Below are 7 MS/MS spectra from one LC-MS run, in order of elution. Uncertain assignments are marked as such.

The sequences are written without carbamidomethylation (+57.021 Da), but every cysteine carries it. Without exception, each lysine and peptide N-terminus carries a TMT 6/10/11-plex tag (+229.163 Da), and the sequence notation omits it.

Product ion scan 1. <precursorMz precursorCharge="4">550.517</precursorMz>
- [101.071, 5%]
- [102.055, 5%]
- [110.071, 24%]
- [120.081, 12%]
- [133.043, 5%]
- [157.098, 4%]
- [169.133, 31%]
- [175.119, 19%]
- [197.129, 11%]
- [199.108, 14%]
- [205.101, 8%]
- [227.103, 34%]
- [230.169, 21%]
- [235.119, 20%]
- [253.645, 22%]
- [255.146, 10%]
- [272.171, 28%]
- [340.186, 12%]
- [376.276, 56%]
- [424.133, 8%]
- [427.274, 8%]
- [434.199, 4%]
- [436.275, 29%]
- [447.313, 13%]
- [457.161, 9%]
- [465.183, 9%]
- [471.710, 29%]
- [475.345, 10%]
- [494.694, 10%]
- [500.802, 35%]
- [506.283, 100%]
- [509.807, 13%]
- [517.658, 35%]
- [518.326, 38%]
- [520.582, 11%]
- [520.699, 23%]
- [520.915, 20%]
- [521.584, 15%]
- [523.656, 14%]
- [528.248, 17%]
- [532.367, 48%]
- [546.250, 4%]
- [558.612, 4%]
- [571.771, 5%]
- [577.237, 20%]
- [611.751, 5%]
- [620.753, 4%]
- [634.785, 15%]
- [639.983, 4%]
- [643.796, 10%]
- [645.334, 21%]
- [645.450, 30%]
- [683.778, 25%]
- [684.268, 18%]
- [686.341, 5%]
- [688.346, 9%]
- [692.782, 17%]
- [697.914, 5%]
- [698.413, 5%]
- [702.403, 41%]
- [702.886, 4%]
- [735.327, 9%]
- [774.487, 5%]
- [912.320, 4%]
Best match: S[Phospho]CSMHQLSSGIPVPHPR [about even, 50%]; or SCS[Phospho]MHQLSSGIPVPHPR [about even, 45%]
Same sequence; the site is what is uncertain.
Species: Mus musculus
Matched peaks, taking the likeliest candidate: 506.283 [y4], 702.403 [y6], 471.710 [b6-H3PO4^2+], 272.171 [y2], 683.778 [b10-H2O^2+], 110.071 [H immonium], 520.699 [b6^2+], 253.645 [y4^2+], 230.169 [cleaved tag], 577.237 [b7^2+], 175.119 [y1], 684.268 [b10-NH3^2+], 528.248 [b7-H3PO4^2+], 692.782 [b10^2+], 643.796 [b10-H3PO4^2+], 255.146 [y2-NH3], 571.771 [b8-H3PO4^2+], 611.751 [b8-H2O^2+], 101.071 [Q immonium], 133.043 [C(cam) immonium], 912.320 [b5], 546.250 [prec-NH3^4+], 620.753 [b8^2+]

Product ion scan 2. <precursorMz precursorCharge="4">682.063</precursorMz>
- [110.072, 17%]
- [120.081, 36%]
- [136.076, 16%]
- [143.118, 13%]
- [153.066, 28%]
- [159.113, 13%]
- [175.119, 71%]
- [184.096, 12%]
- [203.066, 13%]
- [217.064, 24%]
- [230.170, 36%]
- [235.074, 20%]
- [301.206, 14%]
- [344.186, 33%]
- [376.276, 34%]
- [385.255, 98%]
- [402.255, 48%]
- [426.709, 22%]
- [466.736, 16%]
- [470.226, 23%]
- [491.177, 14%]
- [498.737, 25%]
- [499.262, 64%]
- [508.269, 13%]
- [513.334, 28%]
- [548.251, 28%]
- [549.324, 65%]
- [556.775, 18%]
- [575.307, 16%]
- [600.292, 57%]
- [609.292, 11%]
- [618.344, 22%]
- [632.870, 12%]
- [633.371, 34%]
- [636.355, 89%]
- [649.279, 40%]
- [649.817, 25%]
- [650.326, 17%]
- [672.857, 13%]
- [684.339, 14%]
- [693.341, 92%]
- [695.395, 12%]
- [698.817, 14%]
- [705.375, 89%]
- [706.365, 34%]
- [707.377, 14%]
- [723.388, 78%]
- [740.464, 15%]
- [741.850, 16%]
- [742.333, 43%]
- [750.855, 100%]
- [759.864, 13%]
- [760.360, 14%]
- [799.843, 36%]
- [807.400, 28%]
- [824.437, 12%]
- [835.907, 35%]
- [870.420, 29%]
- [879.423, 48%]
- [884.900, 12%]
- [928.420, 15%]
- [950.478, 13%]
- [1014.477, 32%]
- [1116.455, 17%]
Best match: ATFSSM[Oxidation]SGLDSVSDSGEGRGS[Phospho]PLR [more likely than not, 75%]; or ATFSSM[Oxidation]SGLDSVSDS[Phospho]GEGRGSPLR [less likely, 25%]
Same sequence; the site is what is uncertain.
Species: Mus musculus
Matched peaks, taking the likeliest candidate: 750.855 [y15-H3PO4^2+], 385.255 [y3], 693.341 [y14-H3PO4^2+], 636.355 [b4], 705.375 [b5-H2O], 723.388 [b5], 175.119 [y1], 549.324 [b3], 499.262 [y10-H3PO4^2+], 600.292 [y12-H3PO4^2+], 879.423 [y18-H3PO4^2+], 402.255 [b2], 742.333 [y14^2+], 649.279 [y12^2+], 230.170 [cleaved tag], 799.843 [y15^2+], 120.081 [F immonium], 835.907 [y17-H3PO4^2+], 1014.477 [b8], 870.420 [b6], 548.251 [y10^2+], 807.400 [y16-H3PO4^2+], 217.064 [internal-SM[Oxidation]-H2O], 618.344 [b4-H2O], 235.074 [internal-SM[Oxidation]], 556.775 [y11-H3PO4^2+], 928.420 [y18^2+], 301.206 [b1], 698.817 [y13^2+], 950.478 [b8-CH4SO], 203.066 [internal-DS], 884.900 [y17^2+], 695.395 [a5]

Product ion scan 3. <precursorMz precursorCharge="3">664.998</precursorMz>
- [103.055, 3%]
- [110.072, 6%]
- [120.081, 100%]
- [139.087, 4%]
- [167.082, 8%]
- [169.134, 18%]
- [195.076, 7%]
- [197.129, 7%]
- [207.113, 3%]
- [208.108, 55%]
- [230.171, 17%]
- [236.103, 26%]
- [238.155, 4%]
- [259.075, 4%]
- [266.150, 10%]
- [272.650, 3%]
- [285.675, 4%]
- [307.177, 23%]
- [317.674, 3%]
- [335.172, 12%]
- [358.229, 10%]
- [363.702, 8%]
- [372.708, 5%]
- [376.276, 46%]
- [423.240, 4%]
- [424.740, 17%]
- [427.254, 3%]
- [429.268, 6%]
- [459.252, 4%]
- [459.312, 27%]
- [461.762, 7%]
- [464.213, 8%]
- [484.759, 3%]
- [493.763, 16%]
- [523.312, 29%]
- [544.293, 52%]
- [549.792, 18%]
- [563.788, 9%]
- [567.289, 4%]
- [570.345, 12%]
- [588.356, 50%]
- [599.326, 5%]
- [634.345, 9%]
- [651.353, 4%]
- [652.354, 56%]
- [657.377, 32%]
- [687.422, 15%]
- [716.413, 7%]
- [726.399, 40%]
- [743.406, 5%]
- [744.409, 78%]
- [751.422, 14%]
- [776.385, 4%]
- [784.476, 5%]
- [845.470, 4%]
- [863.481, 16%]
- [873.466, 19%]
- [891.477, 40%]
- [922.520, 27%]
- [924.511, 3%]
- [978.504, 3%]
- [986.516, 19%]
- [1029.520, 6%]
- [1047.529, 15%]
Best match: QADLSFSS[Phospho]PVEM[Oxidation]K [almost certain, 99%]
Elemental formula: C78[13C]8H140N17[15N]2O30PS | Monoisotopic mass: 1991.9681 Da | Bonds covered: 12 of 12 | Species: Mus musculus | Stretches of unproven order: none
Matched peaks: 120.081 [F immonium], 744.409 [b5], 652.354 [y3], 544.293 [b3], 588.356 [y3-CH4SO], 376.276 [y1], 726.399 [b5-H2O], 891.477 [b6], 657.377 [b4], 523.312 [y2], 459.312 [y2-CH4SO], 873.466 [b6-H2O], 169.134 [internal-PV-CO], 230.171 [cleaved tag], 424.740 [y5^2+], 863.481 [a6], 687.422 [y4-CH4SO], 1047.529 [b8-H3PO4], 751.422 [y4], 358.229 [b1], 634.345 [y3-H2O], 716.413 [a5], 197.129 [internal-PV], 429.268 [b2], 784.476 [y5-CH4SO], 459.252 [y6-H3PO4^2+], 978.504 [b7], 317.674 [y3-H2O^2+]

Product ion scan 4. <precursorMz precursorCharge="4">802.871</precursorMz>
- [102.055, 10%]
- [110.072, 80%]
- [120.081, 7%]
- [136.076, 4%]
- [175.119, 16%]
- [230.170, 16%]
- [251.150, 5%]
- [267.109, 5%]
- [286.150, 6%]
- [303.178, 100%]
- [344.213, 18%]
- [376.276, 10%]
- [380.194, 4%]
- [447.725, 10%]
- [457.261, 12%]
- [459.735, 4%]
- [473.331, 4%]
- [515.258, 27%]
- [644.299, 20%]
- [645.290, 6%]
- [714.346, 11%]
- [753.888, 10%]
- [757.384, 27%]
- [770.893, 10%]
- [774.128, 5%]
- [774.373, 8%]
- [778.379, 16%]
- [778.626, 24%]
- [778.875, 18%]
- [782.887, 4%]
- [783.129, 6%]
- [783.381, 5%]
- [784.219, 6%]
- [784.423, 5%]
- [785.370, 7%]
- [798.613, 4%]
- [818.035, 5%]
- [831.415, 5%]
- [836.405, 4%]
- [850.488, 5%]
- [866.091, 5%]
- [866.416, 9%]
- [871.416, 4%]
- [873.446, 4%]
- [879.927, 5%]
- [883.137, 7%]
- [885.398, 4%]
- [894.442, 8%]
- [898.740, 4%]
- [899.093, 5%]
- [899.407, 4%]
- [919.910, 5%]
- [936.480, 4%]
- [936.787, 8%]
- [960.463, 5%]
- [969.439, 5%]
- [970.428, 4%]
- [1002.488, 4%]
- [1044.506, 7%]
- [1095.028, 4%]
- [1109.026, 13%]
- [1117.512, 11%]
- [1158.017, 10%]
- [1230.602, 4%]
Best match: NPFGGEEQRNS[Phospho]LMSLSEEHLEPDQR [almost certain, 99%]
Elemental formula: C128[13C]4H208N38[15N]O50PS | Monoisotopic mass: 3207.4495 Da | Bonds covered: 10 of 24 | Species: Mus musculus | Stretches of unproven order: P2-E6, Q8-M13, S14-E18, P22-D23
Matched peaks: 303.178 [y2], 110.072 [H immonium], 757.384 [y6], 515.258 [y4], 778.626 [prec-H3PO4^4+ M+1], 644.299 [y5], 344.213 [b1], 778.875 [prec-H3PO4^4+ M+2], 230.170 [cleaved tag], 778.379 [prec-H3PO4^4+], 175.119 [y1], 1109.026 [b18-H3PO4^2+], 714.346 [b11-H3PO4^2+], 1158.017 [b18^2+], 102.055 [E immonium], 447.725 [y7^2+], 770.893 [b12-H3PO4^2+], 894.442 [y7], 120.081 [F immonium], 1044.506 [b17-H3PO4^2+], 286.150 [y2-NH3], 818.035 [b19^3+], 267.109 [internal-EH], 919.910 [b14-H2O^2+], 831.415 [b6], 960.463 [b7], 879.927 [b14-H3PO4^2+], 251.150 [internal-HL], 969.439 [b23^3+], 885.398 [b13^2+], 836.405 [b13-H3PO4^2+], 898.740 [b21^3+], 380.194 [internal-EHL], 798.613 [prec-NH3^4+]

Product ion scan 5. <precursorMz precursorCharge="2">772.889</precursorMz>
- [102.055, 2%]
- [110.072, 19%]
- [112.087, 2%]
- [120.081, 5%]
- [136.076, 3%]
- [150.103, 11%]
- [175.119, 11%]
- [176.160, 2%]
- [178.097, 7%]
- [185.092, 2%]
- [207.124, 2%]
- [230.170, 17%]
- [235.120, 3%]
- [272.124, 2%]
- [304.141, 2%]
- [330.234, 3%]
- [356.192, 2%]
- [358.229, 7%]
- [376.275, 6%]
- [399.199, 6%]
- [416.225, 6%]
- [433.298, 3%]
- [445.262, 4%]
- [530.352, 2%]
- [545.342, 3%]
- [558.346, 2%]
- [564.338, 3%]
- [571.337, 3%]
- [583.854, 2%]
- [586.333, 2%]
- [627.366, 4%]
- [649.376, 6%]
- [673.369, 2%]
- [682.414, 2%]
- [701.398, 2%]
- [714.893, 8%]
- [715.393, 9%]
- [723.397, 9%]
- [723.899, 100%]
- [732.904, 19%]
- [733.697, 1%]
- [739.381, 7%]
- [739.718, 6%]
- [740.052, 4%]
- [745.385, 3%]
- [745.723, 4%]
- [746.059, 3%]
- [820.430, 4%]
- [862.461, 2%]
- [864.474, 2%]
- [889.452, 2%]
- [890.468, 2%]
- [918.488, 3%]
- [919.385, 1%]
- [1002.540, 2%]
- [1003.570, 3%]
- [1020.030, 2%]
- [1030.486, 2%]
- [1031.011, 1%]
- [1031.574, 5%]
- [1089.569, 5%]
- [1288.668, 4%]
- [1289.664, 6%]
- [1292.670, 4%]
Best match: QSIS[Phospho]FSGLPSGR [almost certain, 99%]
Elemental formula: C61[13C]4H107N17[15N]O23P | Monoisotopic mass: 1543.7599 Da | Bonds covered: 8 of 11 | Species: Mus musculus | Stretches of unproven order: G7-L8, P9-G11
Matched peaks: 723.899 [prec-H3PO4^2+], 230.170 [cleaved tag], 175.119 [y1], 358.229 [b1], 416.225 [y4], 399.199 [y4-NH3], 1031.574 [b8-H3PO4], 120.081 [F immonium], 1089.569 [y11-H3PO4], 820.430 [y8], 627.366 [b4-H3PO4], 445.262 [b2], 330.234 [a1], 918.488 [b7-H3PO4], 889.452 [y9-H3PO4], 558.346 [b3], 1002.540 [y10-H3PO4], 530.352 [a3], 112.087 [R-NH3 immonium], 586.333 [y6], 673.369 [y7], 185.092 [internal-PS]

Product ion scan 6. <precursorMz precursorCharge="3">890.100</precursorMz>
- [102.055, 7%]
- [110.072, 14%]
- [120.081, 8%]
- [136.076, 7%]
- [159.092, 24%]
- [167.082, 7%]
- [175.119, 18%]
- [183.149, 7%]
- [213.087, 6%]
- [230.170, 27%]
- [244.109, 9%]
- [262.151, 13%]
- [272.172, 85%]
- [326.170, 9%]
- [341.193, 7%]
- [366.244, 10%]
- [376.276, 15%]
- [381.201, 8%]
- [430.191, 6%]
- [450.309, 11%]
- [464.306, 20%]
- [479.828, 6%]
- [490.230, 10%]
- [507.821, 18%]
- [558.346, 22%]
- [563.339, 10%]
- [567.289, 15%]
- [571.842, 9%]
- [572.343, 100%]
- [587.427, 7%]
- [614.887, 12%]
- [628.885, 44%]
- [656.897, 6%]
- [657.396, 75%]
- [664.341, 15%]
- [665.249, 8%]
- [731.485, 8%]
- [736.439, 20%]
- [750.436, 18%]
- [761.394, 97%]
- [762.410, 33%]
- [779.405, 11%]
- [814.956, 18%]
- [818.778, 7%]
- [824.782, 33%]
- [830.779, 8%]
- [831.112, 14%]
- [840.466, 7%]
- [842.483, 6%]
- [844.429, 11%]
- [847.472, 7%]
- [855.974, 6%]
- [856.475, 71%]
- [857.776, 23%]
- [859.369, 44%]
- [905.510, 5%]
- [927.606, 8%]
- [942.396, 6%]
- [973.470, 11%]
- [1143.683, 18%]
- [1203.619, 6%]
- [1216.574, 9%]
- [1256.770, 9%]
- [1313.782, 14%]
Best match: KGSPVSEIGWET[Phospho]PPPES[Phospho]PR [almost certain, 99%]
Elemental formula: C107[13C]8H182N26[15N]2O40P2 | Monoisotopic mass: 2667.2752 Da | Bonds covered: 12 of 18 | Species: Mus musculus | Stretches of unproven order: G2-S3, P4-V5, P13-S17
Matched peaks: 572.343 [b7^2+], 761.394 [y7-H3PO4], 272.172 [y2], 657.396 [b9^2+], 856.475 [b12-H3PO4^2+], 628.885 [b8^2+], 859.369 [y7], 230.170 [cleaved tag], 159.092 [W immonium], 464.306 [b5^2+], 507.821 [b6^2+], 750.436 [b10^2+], 1143.683 [b7], 175.119 [y1], 814.956 [b11^2+], 664.341 [y6-H3PO4], 567.289 [y5-H3PO4], 1313.782 [b9], 563.339 [b7-H2O^2+], 366.244 [b3^2+], 1256.770 [b8], 244.109 [internal-GW], 381.201 [y7-H3PO4^2+], 731.485 [b3], 927.606 [b5], 102.055 [E immonium], 587.427 [b1], 341.193 [y3-H3PO4], 430.191 [y7^2+]

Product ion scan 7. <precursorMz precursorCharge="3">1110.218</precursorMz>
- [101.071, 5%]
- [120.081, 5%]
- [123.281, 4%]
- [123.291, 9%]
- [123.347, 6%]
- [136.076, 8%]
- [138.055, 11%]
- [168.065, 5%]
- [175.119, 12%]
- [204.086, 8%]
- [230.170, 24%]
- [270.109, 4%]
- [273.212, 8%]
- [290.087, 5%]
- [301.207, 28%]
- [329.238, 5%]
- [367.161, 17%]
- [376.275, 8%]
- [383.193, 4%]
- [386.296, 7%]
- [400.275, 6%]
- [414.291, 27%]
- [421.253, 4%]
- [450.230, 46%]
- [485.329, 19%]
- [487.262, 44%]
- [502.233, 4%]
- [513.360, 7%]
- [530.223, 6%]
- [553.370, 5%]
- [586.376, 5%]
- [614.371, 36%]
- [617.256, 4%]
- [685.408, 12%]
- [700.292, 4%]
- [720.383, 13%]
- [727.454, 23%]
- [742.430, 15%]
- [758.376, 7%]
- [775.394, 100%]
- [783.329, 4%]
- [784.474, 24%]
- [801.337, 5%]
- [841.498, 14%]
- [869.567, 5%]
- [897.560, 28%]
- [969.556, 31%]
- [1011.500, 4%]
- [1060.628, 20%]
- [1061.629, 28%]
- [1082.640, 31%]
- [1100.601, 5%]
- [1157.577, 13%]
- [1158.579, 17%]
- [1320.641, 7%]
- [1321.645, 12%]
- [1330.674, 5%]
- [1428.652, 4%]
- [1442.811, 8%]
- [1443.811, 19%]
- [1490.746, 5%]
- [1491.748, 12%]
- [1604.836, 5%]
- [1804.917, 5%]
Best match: VALGDGVQLPPGDYSTTPGGTLFSTT[Phospho]PGGTR [about even, 40%]; or VALGDGVQLPPGDYSTTPGGTLFS[Phospho]TTPGGTR [less likely, 35%]; or VALGDGVQLPPGDYSTTPGGTLFST[Phospho]TPGGTR [less likely, 10%]
Same sequence; the site is what is uncertain.
Species: Mus musculus
Matched peaks, taking the likeliest candidate: 487.262 [y5], 969.556 [b8], 1082.640 [b9], 230.170 [cleaved tag], 367.161 [internal-PPGD], 742.430 [b6], 841.498 [b7], 685.408 [b5], 175.119 [y1], 136.076 [Y immonium], 513.360 [b3], 758.376 [y8-H3PO4], 530.223 [internal-PPGDY], 400.275 [b2], 101.071 [Q immonium], 1330.674 [y14-H3PO4], 120.081 [F immonium], 329.238 [b1], 617.256 [internal-PPGDYS], 1428.652 [y14], 270.109 [internal-PGD]
Apparently also in the isolation window: AIAELGIYPAVDPLDSTSR/2 at m/z 1109.10, with 414.291 [b2], 450.230 [y4], 485.329 [b3], 614.371 [b4], 727.454 [b5], 775.394 [y7], 784.474 [b6], 897.560 [b7], 1060.628 [b8], 1157.577 [y11], 1320.641 [y12], 1442.811 [b12], 1490.746 [y14]

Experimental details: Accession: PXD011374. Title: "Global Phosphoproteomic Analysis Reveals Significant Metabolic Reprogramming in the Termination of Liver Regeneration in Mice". Source organism: Mus musculus. The sample: material: liver; extract: phosphopeptides (IMAC enrichment). For digestion, trypsin was used. Instrument: Q Exactive Plus, HCD.